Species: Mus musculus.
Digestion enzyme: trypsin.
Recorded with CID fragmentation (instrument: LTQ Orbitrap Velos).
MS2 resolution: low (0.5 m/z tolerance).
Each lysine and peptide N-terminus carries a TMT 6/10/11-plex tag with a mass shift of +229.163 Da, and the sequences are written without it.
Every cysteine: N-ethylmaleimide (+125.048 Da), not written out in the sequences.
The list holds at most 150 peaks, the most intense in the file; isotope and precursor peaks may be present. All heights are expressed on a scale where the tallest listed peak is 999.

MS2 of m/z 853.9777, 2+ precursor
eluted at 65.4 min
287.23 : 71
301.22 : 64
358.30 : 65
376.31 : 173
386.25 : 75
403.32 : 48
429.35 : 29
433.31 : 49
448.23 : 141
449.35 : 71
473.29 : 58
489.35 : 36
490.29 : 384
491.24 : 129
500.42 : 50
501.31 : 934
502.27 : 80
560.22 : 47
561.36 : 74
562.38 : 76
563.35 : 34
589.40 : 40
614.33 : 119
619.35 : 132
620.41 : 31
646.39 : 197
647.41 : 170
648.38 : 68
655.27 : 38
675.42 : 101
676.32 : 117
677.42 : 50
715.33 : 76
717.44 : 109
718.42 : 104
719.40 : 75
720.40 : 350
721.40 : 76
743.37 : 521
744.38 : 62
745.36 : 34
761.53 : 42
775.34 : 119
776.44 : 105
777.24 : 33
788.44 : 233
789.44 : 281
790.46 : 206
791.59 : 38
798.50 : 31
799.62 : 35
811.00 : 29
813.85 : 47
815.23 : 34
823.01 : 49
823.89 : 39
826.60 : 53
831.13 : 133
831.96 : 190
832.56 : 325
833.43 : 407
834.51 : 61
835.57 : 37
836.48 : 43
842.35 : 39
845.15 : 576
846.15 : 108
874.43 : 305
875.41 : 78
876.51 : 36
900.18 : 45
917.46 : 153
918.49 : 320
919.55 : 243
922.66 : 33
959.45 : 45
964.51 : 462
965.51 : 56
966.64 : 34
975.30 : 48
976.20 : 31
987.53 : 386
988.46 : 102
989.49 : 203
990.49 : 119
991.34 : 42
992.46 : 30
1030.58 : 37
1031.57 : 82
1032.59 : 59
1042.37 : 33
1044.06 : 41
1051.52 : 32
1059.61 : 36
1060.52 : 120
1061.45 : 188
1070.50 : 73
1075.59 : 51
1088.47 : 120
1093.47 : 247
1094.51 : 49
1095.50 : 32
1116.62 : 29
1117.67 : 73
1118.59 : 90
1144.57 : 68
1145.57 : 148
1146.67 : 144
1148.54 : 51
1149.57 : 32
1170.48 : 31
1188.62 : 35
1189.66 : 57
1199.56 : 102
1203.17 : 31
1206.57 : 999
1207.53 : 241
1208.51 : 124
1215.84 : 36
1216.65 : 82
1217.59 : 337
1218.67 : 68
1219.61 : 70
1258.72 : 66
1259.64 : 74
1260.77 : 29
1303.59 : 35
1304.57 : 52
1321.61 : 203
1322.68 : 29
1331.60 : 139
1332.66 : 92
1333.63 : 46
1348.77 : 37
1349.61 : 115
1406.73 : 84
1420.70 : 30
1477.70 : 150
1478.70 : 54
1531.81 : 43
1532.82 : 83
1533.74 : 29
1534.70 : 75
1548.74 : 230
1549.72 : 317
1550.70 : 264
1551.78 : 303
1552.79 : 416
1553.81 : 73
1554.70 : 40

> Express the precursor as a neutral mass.
Neutral mass = 2 × (m/z − 1.00728) = 1705.941 Da.

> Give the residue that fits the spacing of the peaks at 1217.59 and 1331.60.
Here the gap is 114.01, a match for asparagine (N) with its residue mass of 114.04.

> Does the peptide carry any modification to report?
No, there is none to report.

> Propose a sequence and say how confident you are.
GVDLEMLTENK (prob. 99%)

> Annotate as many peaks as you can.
[(376.31, "y1"), (490.29, "y2"), (619.35, "y3"), (720.40, "y4"), (833.43, "y5"), (964.51, "y6"), (1093.47, "y7"), (1206.57, "y8"), (1321.61, "y9"), (1420.70, "y10"), (287.23, "b1"), (386.25, "b2"), (501.31, "b3"), (614.33, "b4"), (743.37, "b5"), (874.43, "b6"), (987.53, "b7"), (1088.47, "b8"), (1217.59, "b9"), (1331.60, "b10"), (1075.59, "y7-H2O"), (1188.62, "y8-H2O"), (1070.50, "b8-H2O"), (1199.56, "b9-H2O"), (1060.52, "a8"), (845.15, "prec-H2O(2+)"), (491.24, "y2 iso1"), (502.27, "b3 iso1"), (620.41, "y3 iso1"), (721.40, "y4 iso1"), (744.38, "b5 iso1"), (834.51, "y5 iso1"), (875.41, "b6 iso1"), (965.51, "y6 iso1"), (988.46, "b7 iso1"), (1094.51, "y7 iso1"), (1207.53, "y8 iso1"), (1218.67, "b9 iso1"), (1322.68, "y9 iso1"), (1332.66, "b10 iso1")]